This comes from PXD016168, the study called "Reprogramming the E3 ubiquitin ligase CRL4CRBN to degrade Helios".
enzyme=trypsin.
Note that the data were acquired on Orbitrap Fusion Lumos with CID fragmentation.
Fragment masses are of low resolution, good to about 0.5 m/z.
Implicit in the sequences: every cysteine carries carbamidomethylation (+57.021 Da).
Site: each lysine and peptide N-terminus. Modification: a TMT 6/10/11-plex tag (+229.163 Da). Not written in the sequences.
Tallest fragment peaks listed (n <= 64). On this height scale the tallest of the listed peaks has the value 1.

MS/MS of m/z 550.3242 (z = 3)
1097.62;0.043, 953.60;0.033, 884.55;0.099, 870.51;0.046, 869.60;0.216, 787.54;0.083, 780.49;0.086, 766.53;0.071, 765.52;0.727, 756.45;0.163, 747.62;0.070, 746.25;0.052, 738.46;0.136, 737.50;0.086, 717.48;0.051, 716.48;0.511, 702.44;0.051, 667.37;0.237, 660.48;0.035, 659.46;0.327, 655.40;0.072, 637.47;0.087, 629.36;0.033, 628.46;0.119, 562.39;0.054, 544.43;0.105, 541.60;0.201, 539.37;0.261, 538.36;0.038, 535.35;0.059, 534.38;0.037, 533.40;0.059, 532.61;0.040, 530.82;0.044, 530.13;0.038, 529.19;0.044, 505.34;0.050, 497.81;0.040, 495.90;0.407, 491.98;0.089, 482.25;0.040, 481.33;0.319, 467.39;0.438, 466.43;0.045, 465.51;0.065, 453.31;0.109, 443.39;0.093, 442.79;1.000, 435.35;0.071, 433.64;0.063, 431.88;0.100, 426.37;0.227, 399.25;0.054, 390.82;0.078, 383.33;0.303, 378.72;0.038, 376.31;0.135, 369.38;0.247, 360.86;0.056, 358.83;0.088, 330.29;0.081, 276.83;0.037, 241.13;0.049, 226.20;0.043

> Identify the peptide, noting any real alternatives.
LVWHPAGPGEK
Confidence in the match: high, 99%

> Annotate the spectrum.
330.29 is y4++; 358.83 is y5++; 376.31 is y1; 383.33 is b4++; 431.88 is b5++; 442.79 is y7++; 467.39 is b6++; 495.90 is b7++; 505.34 is y2; 535.35 is b8-H2O++; 562.39 is y3; 628.46 is b3; 629.36 is b3 iso1; 637.47 is b10++; 659.46 is y4; 660.48 is y4 iso1; 716.48 is y5; 717.48 is y5 iso1; 737.50 is a4; 765.52 is b4; 766.53 is b4 iso1; 787.54 is y6; 884.55 is y7

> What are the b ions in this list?
b3, b4, b5, b6, b7 and b10.